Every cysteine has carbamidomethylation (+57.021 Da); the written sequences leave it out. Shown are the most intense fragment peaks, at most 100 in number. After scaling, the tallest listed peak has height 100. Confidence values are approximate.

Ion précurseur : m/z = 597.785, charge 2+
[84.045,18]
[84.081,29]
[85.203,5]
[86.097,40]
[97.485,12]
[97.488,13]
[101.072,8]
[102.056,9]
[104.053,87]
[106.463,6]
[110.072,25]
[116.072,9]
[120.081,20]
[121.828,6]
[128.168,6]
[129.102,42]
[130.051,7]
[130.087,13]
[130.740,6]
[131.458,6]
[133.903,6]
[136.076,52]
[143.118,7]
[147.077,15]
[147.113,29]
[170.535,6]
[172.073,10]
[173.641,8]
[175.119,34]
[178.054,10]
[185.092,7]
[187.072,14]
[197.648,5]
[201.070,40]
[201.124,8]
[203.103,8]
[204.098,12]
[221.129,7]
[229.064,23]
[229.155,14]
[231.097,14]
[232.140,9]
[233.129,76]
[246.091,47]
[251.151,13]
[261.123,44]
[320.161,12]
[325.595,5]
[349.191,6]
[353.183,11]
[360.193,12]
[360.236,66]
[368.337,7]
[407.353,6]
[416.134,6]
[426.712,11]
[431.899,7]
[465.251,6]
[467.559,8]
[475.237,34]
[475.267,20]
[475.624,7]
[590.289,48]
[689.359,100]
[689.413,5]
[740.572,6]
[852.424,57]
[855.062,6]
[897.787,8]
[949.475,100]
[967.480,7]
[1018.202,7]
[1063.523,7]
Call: MNPYVDDKGR
ID confidence: confident
Modified residues: none
Molecular formula: C50H79N15O17S
Theoretical neutral mass: 1193.5499 Da
Neutral mass: 1193.555 Da
Interpreted peaks: 175.119 (y1), 232.140 (y2), 360.236 (y3), 475.267 (y4), 590.289 (y5), 689.359 (y6), 852.424 (y7), 426.712 (y7++), 949.475 (y8), 475.237 (y8++), 1063.523 (y9), 246.091 (b2), 229.064 (b2-NH3), 233.129 (internal PY-CO), 261.123 (internal PY), 360.193 (internal PYV), 84.081 (Imm-K-NH3), 104.053 (Imm-M), 136.076 (Imm-Y)

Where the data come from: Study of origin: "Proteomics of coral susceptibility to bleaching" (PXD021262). Protease for the digest: trypsin. The instrument in this experiment was Q Exactive; ions were fragmented by HCD.